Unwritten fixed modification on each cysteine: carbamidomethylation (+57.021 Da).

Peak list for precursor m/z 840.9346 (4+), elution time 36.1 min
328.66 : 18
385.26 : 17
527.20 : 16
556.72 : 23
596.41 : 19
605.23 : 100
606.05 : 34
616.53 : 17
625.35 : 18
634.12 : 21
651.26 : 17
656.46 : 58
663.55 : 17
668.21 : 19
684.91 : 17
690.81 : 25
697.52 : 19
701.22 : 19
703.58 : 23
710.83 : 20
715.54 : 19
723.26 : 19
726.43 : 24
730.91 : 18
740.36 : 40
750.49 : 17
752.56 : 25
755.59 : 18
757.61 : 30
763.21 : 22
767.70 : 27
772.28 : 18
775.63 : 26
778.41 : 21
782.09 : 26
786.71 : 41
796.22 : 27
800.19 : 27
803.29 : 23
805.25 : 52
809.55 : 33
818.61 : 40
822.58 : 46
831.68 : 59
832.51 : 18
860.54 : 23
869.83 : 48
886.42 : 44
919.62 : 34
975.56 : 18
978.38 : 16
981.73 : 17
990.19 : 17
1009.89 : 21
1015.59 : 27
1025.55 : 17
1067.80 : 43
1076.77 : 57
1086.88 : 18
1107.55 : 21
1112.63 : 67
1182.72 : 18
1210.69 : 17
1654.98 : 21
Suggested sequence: AEALLSTSEKVHQITEVLSDPPETEPVDVAR
Probability correct: 90%
Mods: none
Chemical formula: C145H238N38O53
Bonds covered: 10 of 30
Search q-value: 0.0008
Order not fixed by the main ion series: A1-L4, L5-H12, Q13-T15, L18-D20, T24-E25, P26-R31
Annotated peaks: {"605.23": "y11^2+", "1112.63": "y10", "656.46": "y6", "1076.77": "b20^2+", "805.25": "b15^2+", "869.83": "b16^2+", "886.42": "y8", "1067.80": "b20-18^2+", "796.22": "b15-18^2+", "1015.59": "y9", "860.54": "b16-18^2+", "763.21": "y14^2+", "634.12": "b12^2+", "755.59": "b8-18", "385.26": "b4"}

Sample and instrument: The sample: run type: fraction series; organism: Candidatus Nanohaloarchaeum antarcticus with Halorubrum lacusprofundi (enrichment co-culture); material: cells (whole cell protein extract); extract: SDS-PAGE gel slice, in-gel trypsin digest; fraction: gel slice 95-175 kDa. The sample was digested using trypsin. Source instrument: Orbitrap Fusion Lumos. Fragment m/z values are accurate only to about 0.5.